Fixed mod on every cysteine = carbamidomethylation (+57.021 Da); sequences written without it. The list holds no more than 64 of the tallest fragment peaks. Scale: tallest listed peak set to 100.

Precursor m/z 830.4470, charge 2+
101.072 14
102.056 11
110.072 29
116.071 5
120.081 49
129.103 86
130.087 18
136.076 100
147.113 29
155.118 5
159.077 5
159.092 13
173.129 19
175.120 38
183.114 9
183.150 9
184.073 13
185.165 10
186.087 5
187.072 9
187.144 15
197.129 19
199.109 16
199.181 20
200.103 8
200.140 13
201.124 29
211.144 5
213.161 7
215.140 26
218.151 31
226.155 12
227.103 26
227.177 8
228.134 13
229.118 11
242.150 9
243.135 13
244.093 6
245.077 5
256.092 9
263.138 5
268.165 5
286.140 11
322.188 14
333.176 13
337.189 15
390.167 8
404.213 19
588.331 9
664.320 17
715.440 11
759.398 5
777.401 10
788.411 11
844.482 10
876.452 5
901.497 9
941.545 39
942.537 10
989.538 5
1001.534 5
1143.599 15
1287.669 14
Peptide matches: unidentified

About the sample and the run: In terms of species, the sample is from Neurospora crassa. Conditions of this sample: strain: FGSC 2489; genotype: wild type; medium: Vogel's salts, pre-grown on 2% sucrose; treatment: cellobiose; dose: 0.5%; time: 2 minute. The digesting enzyme was trypsin. Source instrument: Q Exactive.